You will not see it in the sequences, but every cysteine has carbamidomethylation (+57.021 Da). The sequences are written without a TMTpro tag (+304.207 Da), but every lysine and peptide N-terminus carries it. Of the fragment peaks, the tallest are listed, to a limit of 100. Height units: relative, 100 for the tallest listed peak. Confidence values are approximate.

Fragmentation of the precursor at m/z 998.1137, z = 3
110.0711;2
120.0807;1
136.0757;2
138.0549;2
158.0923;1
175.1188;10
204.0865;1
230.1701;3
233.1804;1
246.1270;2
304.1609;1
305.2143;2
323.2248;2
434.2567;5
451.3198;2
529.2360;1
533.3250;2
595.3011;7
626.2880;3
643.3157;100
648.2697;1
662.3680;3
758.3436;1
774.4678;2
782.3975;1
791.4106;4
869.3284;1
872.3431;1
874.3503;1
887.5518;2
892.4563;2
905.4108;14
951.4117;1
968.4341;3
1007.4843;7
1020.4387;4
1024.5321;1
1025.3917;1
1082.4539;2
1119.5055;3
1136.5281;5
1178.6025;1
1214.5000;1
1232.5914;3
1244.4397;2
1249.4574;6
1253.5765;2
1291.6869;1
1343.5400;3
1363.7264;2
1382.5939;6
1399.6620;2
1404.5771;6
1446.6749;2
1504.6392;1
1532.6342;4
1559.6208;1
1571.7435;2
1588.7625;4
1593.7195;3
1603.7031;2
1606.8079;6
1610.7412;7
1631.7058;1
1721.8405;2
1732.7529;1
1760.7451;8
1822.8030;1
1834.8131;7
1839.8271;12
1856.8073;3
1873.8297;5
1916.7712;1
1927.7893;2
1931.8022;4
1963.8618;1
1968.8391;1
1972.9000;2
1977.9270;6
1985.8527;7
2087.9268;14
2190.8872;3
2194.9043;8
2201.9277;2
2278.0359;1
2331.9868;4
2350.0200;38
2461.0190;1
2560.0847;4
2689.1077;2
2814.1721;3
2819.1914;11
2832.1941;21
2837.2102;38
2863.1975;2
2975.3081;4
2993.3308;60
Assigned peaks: 120.0807 -> imm. F | 158.0923 -> y1-NH3 | 175.1188 -> y1 | 304.1609 -> y2 | 305.2143 -> tag ion | 434.2567 -> b1 | 529.2360 -> y4-NH3 | 533.3250 -> b2 | 626.2880 -> y5-NH3 | 643.3157 -> y5 | 662.3680 -> b3 | 758.3436 -> y6 | 791.4106 -> b4 | 892.4563 -> b5 | 905.4108 -> y7 | 1007.4843 -> b6 | 1020.4387 -> y8 | 1119.5055 -> y9 | 1136.5281 -> b7 | 1232.5914 -> y10 | 1404.5771 -> b9 | 1504.6392 -> a10 | 1532.6342 -> b10 | 1571.7435 -> y13-NH3 | 1588.7625 -> y13 | 1603.7031 -> a11 | 1631.7058 -> b11 | 1732.7529 -> a12 | 1760.7451 -> b12 | 1856.8073 -> y15 | 1873.8297 -> b13 | 1968.8391 -> y16-NH3 | 1972.9000 -> b14 | 1985.8527 -> y16 | 2087.9268 -> b15 | 2201.9277 -> y18 | 2350.0200 -> b17
Assignment: EVEETDEMDQVELVDFDPNQER and a sodium ion in place of a proton (+21.982 Da), position not fixed by the fragments
Confidence in the match: 0.90
Protein: DnaJ homolog subfamily A member 1 (Dnaja1, P63036)

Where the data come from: organism=Rattus norvegicus. Conditions of this sample: material: hippocampus; time: young adult (8 weeks old at start); tmt mix: ethanol gavage and water gavage rats; fraction: 21. Digested with trypsin. Which instrument? Q Exactive HF.